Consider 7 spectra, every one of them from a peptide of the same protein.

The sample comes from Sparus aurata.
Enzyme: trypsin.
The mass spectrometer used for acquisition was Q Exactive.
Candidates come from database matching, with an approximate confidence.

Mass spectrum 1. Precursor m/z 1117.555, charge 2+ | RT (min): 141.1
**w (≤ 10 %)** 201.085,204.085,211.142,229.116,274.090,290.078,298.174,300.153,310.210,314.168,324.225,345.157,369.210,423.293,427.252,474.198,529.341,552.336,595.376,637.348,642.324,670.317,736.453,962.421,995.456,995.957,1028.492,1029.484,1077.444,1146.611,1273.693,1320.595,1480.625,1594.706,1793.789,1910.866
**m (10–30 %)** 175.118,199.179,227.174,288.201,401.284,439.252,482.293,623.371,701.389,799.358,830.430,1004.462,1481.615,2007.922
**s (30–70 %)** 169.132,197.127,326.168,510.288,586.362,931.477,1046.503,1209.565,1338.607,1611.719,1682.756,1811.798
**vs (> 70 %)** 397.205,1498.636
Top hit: LLPVEALC[+57.0215]EYDTEDGQILR (confident)
Fragment assignments: PV-CO internal at 169.132 | y1 at 175.118 | PV internal at 197.127 | a2 at 199.179 | EA internal at 201.085 | LP internal at 211.142 | b2 at 227.174 | VE internal at 229.116 | y2 at 288.201 | C[+57.0215]E internal at 290.078 | VEA internal at 300.153 | LPV internal at 310.210 | EAL internal at 314.168 | b3 at 324.225 | PVE internal at 326.168 | ALC[+57.0215] internal at 345.157 | PVEA internal at 397.205 | y3 at 401.284 | b4 at 423.293 | LPVE internal at 439.252 | EALC[+57.0215] internal at 474.198 | PVEAL internal at 510.288 | y4 at 529.341 | b5 at 552.336 | y5 at 586.362 | a6 at 595.376 | b6 at 623.371 | PVEALC[+57.0215] internal at 670.317 | y6 at 701.389 | b7 at 736.453 | y7 at 830.430 | y8 at 931.477 | y17-H2O++ at 995.456 | y17-NH3++ at 995.957 | y17++ at 1004.462 | y9-H2O at 1028.492 | y9-NH3 at 1029.484 | y9 at 1046.503 | y10 at 1209.565 | y11-H2O at 1320.595 | y11 at 1338.607 | y12-H2O at 1480.625 | y12-NH3 at 1481.615 | y12 at 1498.636 | y13-NH3 at 1594.706 | y13 at 1611.719 | y14 at 1682.756 | y15-H2O at 1793.789 | y15 at 1811.798 | y16 at 1910.866 | y17 at 2007.922

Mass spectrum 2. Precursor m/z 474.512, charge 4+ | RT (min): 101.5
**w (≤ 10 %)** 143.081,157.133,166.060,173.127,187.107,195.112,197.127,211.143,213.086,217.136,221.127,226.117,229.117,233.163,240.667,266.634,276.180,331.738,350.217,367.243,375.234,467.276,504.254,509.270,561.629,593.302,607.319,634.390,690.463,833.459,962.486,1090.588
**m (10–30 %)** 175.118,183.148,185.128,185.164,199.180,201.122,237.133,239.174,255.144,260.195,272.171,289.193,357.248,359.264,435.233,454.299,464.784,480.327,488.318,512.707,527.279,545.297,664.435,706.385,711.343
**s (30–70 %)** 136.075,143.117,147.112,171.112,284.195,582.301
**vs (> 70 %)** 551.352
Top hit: IVHQEVVKMEEDVVLK (confident)
Fragment assignments: y1 at 147.112 | a2 at 185.164 | y2 at 260.195 | b3 at 350.217 | y3 at 359.264 | b8++ at 467.276 | y14+++ at 561.629 | b5 at 607.319 | b6 at 706.385 | y8 at 962.486

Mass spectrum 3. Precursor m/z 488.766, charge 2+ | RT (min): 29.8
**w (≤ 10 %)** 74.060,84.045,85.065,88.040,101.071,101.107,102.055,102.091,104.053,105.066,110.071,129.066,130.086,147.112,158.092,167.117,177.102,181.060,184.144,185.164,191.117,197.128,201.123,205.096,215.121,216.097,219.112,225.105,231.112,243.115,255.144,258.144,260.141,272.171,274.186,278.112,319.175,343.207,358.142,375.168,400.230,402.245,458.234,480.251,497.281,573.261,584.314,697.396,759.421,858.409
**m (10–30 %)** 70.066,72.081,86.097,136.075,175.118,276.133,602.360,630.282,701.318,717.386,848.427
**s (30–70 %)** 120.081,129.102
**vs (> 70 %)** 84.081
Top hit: KMDLSQVR (confident)
Fragment assignments: V immonium at 72.081 | Q-NH3 immonium at 84.045 | K-NH3 immonium at 84.081 | L/I immonium at 86.097 | D immonium at 88.040 | Q immonium at 101.071 | a1 at 101.107 | M immonium at 104.053 | y1-NH3 at 158.092 | y1 at 175.118 | b2-NH3 at 243.115 | b2 at 260.141 | y2 at 274.186 | b3-NH3 at 358.142 | b3 at 375.168 | y3 at 402.245 | parent-NH3++ at 480.251 | y5 at 602.360 | y6 at 717.386 | y7 at 848.427
Further peaks fit a co-eluting peptide: YNISPQPR, charge 2, m/z 487.76; its peaks: y2 at 272.171 | b2 at 278.112 | y3 at 400.230 | y4 at 497.281 | y5 at 584.314 | y6 at 697.396

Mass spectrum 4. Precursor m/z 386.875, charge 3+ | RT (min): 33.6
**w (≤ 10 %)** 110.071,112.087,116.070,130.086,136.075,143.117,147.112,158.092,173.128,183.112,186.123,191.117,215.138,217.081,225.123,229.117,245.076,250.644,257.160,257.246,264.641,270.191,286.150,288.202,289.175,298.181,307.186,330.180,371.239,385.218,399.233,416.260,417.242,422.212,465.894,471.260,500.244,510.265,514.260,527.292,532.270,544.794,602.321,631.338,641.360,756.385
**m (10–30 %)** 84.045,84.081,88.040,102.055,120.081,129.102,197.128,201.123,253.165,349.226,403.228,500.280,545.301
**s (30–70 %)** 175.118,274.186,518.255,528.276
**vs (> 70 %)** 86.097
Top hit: LREELDEVR (confident)
Fragment assignments: E-H2O immonium at 84.045 | L/I immonium at 86.097 | D immonium at 88.040 | E immonium at 102.055 | R-NH3 immonium at 112.087 | y1-NH3 at 158.092 | y1 at 175.118 | b3-H2O++ at 191.117 | LD-CO internal at 201.123 | DE-CO internal at 217.081 | LD internal at 229.117 | DE internal at 245.076 | b2-NH3 at 253.165 | y2-NH3 at 257.160 | b4++ at 264.641 | b2 at 270.191 | y2 at 274.186 | RE internal at 286.150 | a3 at 371.239 | y3-H2O at 385.218 | b3 at 399.233 | y3 at 403.228 | y4-H2O at 500.244 | a4 at 500.280 | b4-H2O at 510.265 | y8-H2O++ at 514.260 | y4 at 518.255 | b4 at 528.276 | y5 at 631.338 | b5 at 641.360 | b6 at 756.385

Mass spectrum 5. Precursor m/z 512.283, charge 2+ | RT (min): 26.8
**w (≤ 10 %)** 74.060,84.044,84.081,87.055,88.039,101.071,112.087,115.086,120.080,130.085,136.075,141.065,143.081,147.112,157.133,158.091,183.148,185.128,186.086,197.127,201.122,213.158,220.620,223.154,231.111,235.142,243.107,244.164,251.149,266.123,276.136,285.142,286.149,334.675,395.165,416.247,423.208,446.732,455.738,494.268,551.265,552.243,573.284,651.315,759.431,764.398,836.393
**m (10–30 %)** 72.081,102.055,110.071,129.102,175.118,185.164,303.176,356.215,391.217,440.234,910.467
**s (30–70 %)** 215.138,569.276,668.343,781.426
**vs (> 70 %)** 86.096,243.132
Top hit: LELVEHQR (confident)
Fragment assignments: V immonium at 72.081 | E-H2O immonium at 84.044 | L/I immonium at 86.096 | Q immonium at 101.071 | E immonium at 102.055 | H immonium at 110.071 | R-NH3 immonium at 112.087 | y1-NH3 at 158.091 | y1 at 175.118 | LV-CO internal at 185.164 | LV internal at 213.158 | a2 at 215.138 | b2 at 243.132 | HQ internal at 266.123 | y4-H2O++ at 276.136 | y4++ at 285.142 | y2-NH3 at 286.149 | y2 at 303.176 | y5++ at 334.675 | b3 at 356.215 | y6++ at 391.217 | EHQ internal at 395.165 | y3-NH3 at 423.208 | y3 at 440.234 | y7-H2O++ at 446.732 | y7++ at 455.738 | y4-H2O at 551.265 | y4 at 569.276 | y5-NH3 at 651.315 | y5 at 668.343 | y6-NH3 at 764.398 | y6 at 781.426 | y7 at 910.467

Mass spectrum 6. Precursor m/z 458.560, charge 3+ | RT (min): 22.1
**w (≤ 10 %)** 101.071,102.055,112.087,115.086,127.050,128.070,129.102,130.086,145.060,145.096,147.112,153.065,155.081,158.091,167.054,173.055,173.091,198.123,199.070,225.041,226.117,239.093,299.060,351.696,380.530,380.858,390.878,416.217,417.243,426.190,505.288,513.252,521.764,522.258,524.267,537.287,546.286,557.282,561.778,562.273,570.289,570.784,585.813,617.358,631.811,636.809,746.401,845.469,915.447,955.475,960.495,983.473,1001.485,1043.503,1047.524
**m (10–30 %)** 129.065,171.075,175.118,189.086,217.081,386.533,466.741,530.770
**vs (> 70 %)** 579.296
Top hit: TDPQTERELER (confident)
Fragment assignments: Q immonium at 101.071 | E immonium at 102.055 | R-NH3 immonium at 112.087 | y1-NH3 at 158.091 | y1 at 175.118 | a2 at 189.086 | PQ-CO internal at 198.123 | b2-H2O at 199.070 | b2 at 217.081 | PQ internal at 226.117 | y5++ at 351.696 | y9+++ at 386.533 | y6++ at 416.217 | y3 at 417.243 | y7++ at 466.741 | y8-H2O++ at 521.764 | y8-NH3++ at 522.258 | y8++ at 530.770 | y4 at 546.286 | y9-H2O++ at 570.289 | y9-NH3++ at 570.784 | y9++ at 579.296 | y10++ at 636.809 | y7-NH3 at 915.447 | y8-NH3 at 1043.503
Further peaks fit a co-eluting peptide: IGGTSDVEVNEKK, charge 3, m/z 459.24; its peaks: y1 at 147.112 | y5 at 617.358 | y6 at 746.401 | y7 at 845.469 | y8 at 960.495 | y9 at 1047.524

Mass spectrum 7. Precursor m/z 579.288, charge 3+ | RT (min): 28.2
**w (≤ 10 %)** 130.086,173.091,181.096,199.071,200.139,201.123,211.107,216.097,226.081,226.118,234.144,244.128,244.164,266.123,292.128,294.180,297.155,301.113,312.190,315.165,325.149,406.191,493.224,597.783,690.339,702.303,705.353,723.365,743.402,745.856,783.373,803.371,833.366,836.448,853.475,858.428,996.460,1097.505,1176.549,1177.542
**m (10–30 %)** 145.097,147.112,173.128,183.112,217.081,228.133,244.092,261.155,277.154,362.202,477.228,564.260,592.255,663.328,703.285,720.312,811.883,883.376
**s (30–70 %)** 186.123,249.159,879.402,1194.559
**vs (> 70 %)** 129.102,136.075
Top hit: INEGKPTLYQDDTNK (confident)
Fragment assignments: y1-H2O at 129.102 | y1-NH3 at 130.086 | Y immonium at 136.075 | y1 at 147.112 | y3-NH3++ at 173.091 | GK internal at 186.123 | DT-H2O internal at 199.071 | a2 at 200.139 | b2-NH3 at 211.107 | TN internal at 216.097 | DT internal at 217.081 | NE-H2O internal at 226.081 | b2 at 228.133 | NE internal at 244.092 | y2-NH3 at 244.128 | LY-CO internal at 249.159 | y2 at 261.155 | LY internal at 277.154 | YQ internal at 292.128 | PTL-H2O internal at 294.180 | EGK-H2O internal at 297.155 | NEG internal at 301.113 | PTL internal at 312.190 | EGK internal at 315.165 | y3 at 362.202 | y4 at 477.228 | y5 at 592.255 | y10++ at 597.783 | y12++ at 690.339 | y6-H2O at 702.303 | y6-NH3 at 703.285 | y6 at 720.312 | b7-NH3 at 723.365 | y13-H2O++ at 745.856 | y14-NH3++ at 803.371 | y14++ at 811.883 | b8-NH3 at 836.448 | b8 at 853.475 | y7 at 883.376 | y8 at 996.460 | y9 at 1097.505 | y10-H2O at 1176.549 | y10-NH3 at 1177.542 | y10 at 1194.559

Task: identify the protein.
Periplakin (PPL, A0A671V0I1).